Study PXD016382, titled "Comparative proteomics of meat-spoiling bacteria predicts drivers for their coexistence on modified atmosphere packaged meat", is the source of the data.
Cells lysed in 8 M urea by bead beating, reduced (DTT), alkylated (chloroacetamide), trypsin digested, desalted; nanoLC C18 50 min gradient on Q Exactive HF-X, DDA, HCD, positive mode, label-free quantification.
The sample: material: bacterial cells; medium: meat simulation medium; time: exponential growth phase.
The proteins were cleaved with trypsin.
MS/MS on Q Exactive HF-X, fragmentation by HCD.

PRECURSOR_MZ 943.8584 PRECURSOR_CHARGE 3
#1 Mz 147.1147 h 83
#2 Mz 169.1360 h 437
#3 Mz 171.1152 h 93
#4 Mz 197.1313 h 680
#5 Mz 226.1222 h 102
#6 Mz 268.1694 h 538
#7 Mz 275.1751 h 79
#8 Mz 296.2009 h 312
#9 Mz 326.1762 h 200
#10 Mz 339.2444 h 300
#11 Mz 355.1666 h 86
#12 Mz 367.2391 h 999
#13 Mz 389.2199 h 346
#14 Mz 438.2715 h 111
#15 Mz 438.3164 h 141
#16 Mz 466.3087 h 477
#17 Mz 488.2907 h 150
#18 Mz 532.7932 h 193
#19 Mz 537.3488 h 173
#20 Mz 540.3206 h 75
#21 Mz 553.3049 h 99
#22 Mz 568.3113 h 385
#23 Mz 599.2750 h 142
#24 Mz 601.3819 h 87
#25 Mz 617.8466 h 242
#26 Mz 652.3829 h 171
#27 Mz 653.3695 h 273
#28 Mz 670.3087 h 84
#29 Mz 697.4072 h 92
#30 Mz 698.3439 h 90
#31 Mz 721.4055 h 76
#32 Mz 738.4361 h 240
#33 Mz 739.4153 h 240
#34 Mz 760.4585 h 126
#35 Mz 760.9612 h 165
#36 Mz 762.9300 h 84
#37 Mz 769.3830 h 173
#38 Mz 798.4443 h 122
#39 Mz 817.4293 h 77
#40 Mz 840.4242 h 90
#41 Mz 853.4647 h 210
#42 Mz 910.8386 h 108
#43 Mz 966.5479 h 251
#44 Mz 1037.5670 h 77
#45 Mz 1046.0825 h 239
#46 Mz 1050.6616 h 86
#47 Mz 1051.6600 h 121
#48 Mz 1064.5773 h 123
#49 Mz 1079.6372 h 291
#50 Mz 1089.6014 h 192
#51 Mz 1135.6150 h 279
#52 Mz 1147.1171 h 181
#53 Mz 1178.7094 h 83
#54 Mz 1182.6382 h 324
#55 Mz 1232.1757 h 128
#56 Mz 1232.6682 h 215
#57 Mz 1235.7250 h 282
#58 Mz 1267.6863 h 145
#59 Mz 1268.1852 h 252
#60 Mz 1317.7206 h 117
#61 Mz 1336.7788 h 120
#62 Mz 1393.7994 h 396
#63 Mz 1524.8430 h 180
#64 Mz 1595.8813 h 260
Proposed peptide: VPVAVADSPLDAVAMGTGVLLDHLVNQK (fair); alternatively PVVAVADSPLDAVAMGTGVLLDHLVNQK (speculative)
Neutral mass: 2828.553 Da
Peak annotations (best match): [(147.1147, "y1"), (169.1360, "a2"), (171.1152, "internal VA"), (197.1313, "b2"), (268.1694, "internal PVA"), (275.1751, "y2"), (296.2009, "b3"), (326.1762, "internal PLD"), (339.2444, "a4"), (367.2391, "b4"), (389.2199, "y3"), (438.3164, "a5"), (466.3087, "b5"), (488.2907, "y4"), (537.3488, "b6"), (540.3206, "y9^2"), (553.3049, "internal PVAVAD"), (697.4072, "y13^2"), (721.4055, "y6-17"), (738.4361, "y6"), (739.4153, "b8"), (762.9300, "y14^2"), (798.4443, "y15^2"), (853.4647, "y7"), (910.8386, "y27^3"), (966.5479, "y8"), (1037.5670, "y20-17^2"), (1046.0825, "y20^2"), (1064.5773, "b11"), (1079.6372, "y9"), (1089.6014, "y21^2"), (1135.6150, "b12"), (1147.1171, "y22^2"), (1178.7094, "y10"), (1182.6382, "y23^2"), (1232.1757, "y24^2"), (1232.6682, "y24^2 M+1"), (1235.7250, "y11"), (1267.6863, "y25^2"), (1268.1852, "y25^2 M+1"), (1336.7788, "y12"), (1393.7994, "y13"), (1524.8430, "y14"), (1595.8813, "y15")]